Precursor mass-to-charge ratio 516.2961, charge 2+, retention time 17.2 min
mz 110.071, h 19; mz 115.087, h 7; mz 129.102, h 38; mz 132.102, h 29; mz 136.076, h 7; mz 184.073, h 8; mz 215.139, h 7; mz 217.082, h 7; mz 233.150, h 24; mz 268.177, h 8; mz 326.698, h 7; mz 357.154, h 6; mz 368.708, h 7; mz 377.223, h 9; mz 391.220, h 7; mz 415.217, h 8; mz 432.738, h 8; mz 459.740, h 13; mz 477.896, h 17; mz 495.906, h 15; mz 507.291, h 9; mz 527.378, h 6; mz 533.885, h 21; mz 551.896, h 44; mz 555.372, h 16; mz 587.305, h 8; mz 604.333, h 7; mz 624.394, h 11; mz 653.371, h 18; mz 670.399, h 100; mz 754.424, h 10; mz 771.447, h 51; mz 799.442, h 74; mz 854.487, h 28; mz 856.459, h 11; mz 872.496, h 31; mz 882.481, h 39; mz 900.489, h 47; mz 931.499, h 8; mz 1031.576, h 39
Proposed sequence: KRKAADETL
Probability: 0.99
Modifications: none; Formula: C43H78N14O15; Theoretical neutral mass: 1030.5771 Da; Intensity explained: 57%; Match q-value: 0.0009; Source protein: DNA ligase 3 (LIG3, P49916); Organism: Homo sapiens; Neutral mass: 1030.578 Da
Peak assignments:
ion	m/z
y1	132.10
y2	233.15
b5	555.37
b6	670.40
b7	799.44
b8	900.49
y2-H2O	215.14
b2-NH3	268.18
b6-NH3	653.37
b6-H2O++	326.70
b7-H2O++	391.22
b8-H2O	882.48
a5	527.38
a7	771.45
a8	872.50
parent-H2O++	507.29

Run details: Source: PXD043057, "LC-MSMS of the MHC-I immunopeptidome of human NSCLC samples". The sample analysed here came from Homo sapiens. The sample: material: lung tumor tissue; clinical group: non-small cell lung carcinoma; extract: MHC class I immunoprecipitation (W6/32), eluted peptides. There was no protease digestion in this experiment. Recorded on orbitrap.